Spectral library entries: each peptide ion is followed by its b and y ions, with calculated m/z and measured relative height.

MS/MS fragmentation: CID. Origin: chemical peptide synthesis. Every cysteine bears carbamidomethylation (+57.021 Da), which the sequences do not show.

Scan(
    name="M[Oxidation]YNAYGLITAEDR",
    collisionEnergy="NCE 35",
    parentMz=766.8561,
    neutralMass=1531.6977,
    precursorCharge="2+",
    mz_values=[290.146,311.106,419.188,425.149,490.226,496.186,591.273,611.807,659.249,704.357,716.271,817.441,829.355,874.463,942.439,1037.526,1043.487,1108.563,1114.524,1222.606,1243.566,1358.593],
    intensity_values=[6,12,11,11,22,29,76,1,32,50,5,14,15,100,24,66,11,31,7,28,6,3],
    ann=["y2","b2","y3","b3","y4","b4","y5","y11(2+)","b5","y6","b6","y7","b7","y8","b8","y9","b9","y10","b10","y11","b11","b12"]
)

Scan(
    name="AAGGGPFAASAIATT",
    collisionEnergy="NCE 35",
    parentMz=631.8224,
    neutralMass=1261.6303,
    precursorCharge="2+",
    mz_values=[221.113,257.124,292.150,314.146,405.234,476.271,558.267,563.304,700.341,705.378,787.373,858.410,971.495,1042.532,1143.579],
    intensity_values=[15,4,19,7,15,11,30,63,44,7,52,33,100,74,11],
    ann=["y2","b4","y3","b5","y4","y5","b7","y6","b9","y8","b10","b11","b12","b13","b14"]
)

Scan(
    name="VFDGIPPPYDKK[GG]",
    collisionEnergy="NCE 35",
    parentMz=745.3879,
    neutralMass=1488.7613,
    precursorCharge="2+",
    mz_values=[261.156,362.171,389.251,419.193,479.753,504.278,532.277,622.320,629.329,861.446,958.499,1101.525,1229.620],
    intensity_values=[5,3,3,4,8,15,22,1,2,3,100,2,2],
    ann=["y1","b3","y2","b4","y7(2+)","y3","b5","y10(2+)","b6","y6","y7","b10","b11"]
)

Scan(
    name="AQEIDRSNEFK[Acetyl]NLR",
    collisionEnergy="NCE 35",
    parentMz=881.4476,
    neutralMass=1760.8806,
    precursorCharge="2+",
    mz_values=[288.203,329.146,402.246,442.230,557.257,572.352,603.323,660.836,680.828,713.358,717.378,719.420,737.850,781.900,794.392,800.390,845.929,848.462,914.433,962.505,1043.475,1049.537,1190.544,1360.649,1474.692,1587.776],
    intensity_values=[2,2,4,1,1,5,100,2,1,7,20,29,1,2,1,2,2,7,5,8,26,25,10,8,6,8],
    ann=["y2","b3","y3","b4","b5","y4","y9(2+)","y10(2+)","b11(2+)","b6","y11(2+)","y5","b12(2+)","y12(2+)","b13(2+)","b7","y13(2+)","y6","b8","y7","b9","y8","b10","b11","b12","b13"]
)

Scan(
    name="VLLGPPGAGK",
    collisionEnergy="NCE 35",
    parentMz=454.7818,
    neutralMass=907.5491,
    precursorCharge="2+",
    mz_values=[213.160,263.653,326.244,348.706,383.265,405.248,429.246,526.298,583.320,696.404,809.488],
    intensity_values=[45,5,15,29,15,5,1,27,49,100,2],
    ann=["b2","y6(2+)","b3","y8(2+)","b4","y9(2+)","y5","y6","y7","y8","y9"]
)

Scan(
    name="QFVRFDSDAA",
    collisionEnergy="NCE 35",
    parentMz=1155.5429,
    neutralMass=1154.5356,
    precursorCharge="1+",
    mz_values=[531.304,678.372,781.348,793.399,880.416,995.458,1066.495],
    intensity_values=[3,2,1,41,3,100,5],
    ann=["b4","b5","y7","b6","y8","b8","b9"]
)

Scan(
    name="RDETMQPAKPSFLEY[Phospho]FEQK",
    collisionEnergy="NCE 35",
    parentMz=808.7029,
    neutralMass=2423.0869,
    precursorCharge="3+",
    mz_values=[272.135,275.171,381.166,397.660,401.178,404.214,429.692,465.211,502.226,529.258,551.282,577.785,592.257,621.301,633.266,635.773,684.300,694.835,748.347,751.377,761.325,783.866,794.312,815.898,832.392,858.377,896.421,923.355,929.415,937.413,961.942,1010.947,1012.465,1036.439,1057.510,1075.469,1076.987,1134.500,1139.498,1154.562,1183.507,1270.539,1367.592,1388.663,1495.687,1663.777],
    intensity_values=[2,5,3,1,4,2,4,2,6,3,6,6,2,4,16,5,38,12,23,11,100,11,31,3,21,3,3,14,65,10,3,6,8,19,48,35,16,2,30,2,10,9,69,1,2,1],
    ann=["b2","y2","b6(2+)","y5(2+)","b3","y3","b7(2+)","b8(2+)","b4","b9(2+)","y4","b10(2+)","y8(2+)","b11(2+)","b5","y9(2+)","y10(2+)","b12(2+)","y11(2+)","b13(2+)","b6","y12(2+)","y5","b14(2+)","y13(2+)","b7","y14(2+)","y6","b8","b15(2+)","y15(2+)","b16(2+)","y16(2+)","y7","b9","b17(2+)","y17(2+)","y18(2+)","b18(2+)","b10","y8","y9","y10","b12","y11","y13"]
)

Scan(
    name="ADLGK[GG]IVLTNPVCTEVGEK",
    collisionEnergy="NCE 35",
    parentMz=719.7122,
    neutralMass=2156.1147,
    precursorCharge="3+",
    mz_values=[276.155,300.155,333.177,356.703,357.177,406.237,411.687,432.245,461.221,462.779,509.747,513.303,561.288,566.769,570.325,599.315,617.293,618.851,662.336,668.385,673.835,712.399,748.401,779.911,798.924,811.467,822.366,863.446,900.980,912.980,921.435,924.551,929.491,941.491,986.033,1006.012,1018.487,1025.599,1043.546,1132.530,1139.642,1233.578,1335.763],
    intensity_values=[2,5,9,5,4,1,7,9,2,6,100,11,31,38,22,13,48,12,28,29,71,10,6,16,4,39,80,6,7,7,27,33,25,5,14,19,81,16,2,14,23,4,2],
    ann=["y2","b3","y3","b6(2+)","b4","b7(2+)","y7(2+)","y4","y8(2+)","b8(2+)","y9(2+)","b9(2+)","y5","y10(2+)","b10(2+)","b5","y11(2+)","b11(2+)","y6","b12(2+)","y12(2+)","b6","b13(2+)","y14(2+)","b14(2+)","b7","y7","b15(2+)","y15(2+)","b16(2+)","y8","b8","y16(2+)","b17(2+)","y17(2+)","b18(2+)","y9","b9","y18(2+)","y10","b10","y11","b12"]
)

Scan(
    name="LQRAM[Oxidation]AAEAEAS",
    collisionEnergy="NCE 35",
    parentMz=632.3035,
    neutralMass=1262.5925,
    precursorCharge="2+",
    mz_values=[242.150,306.130,377.167,398.251,444.224,469.288,479.742,506.209,544.264,577.246,579.782,616.324,687.361,758.398,887.440,958.477,1022.457,1087.520],
    intensity_values=[1,1,2,2,3,1,10,6,62,1,100,4,3,9,15,8,2,5],
    ann=["b2","y3","y4","b3","b8(2+)","b4","b9(2+)","y5","b10(2+)","y6","b11(2+)","b5","b6","b7","b8","b9","y10","b10"]
)

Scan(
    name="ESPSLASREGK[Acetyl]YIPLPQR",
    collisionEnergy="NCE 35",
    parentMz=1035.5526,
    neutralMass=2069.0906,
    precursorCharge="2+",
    mz_values=[400.230,401.167,513.314,557.324,592.799,610.367,699.896,723.451,743.412,778.931,828.421,835.941,878.989,884.467,886.515,927.515,948.497,957.464,971.031,1014.485,1056.620,1113.641,1184.591,1242.684,1347.654,1460.738,1670.875,1895.986],
    intensity_values=[6,1,1,1,1,30,2,7,2,2,5,4,2,1,8,13,2,9,100,4,2,26,2,13,5,21,12,6],
    ann=["y3","b4","y4","y9(2+)","b11(2+)","y5","y11(2+)","y6","y12(2+)","y13(2+)","b8","b15(2+)","y15(2+)","b16(2+)","y7","y16(2+)","b17(2+)","b9","y17(2+)","b10","y8","y9","b11","y10","b12","b13","b15","b17"]
)

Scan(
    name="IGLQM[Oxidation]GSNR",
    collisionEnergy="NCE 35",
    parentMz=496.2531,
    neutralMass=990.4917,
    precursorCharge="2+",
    mz_values=[171.113,175.119,217.111,284.197,289.162,290.629,354.658,376.194,411.200,412.255,433.215,439.711,559.291,580.251,616.312,703.344,708.309,817.387,821.393,878.415],
    intensity_values=[9,45,5,20,9,2,29,17,100,22,66,48,12,91,8,2,54,11,11,28],
    ann=["b2","y1","y4(2+)","b3","y2","y5(2+)","y6(2+)","y3","y7(2+)","b4","y4","y8(2+)","b5","y5","b6","b7","y6","b8","y7","y8"]
)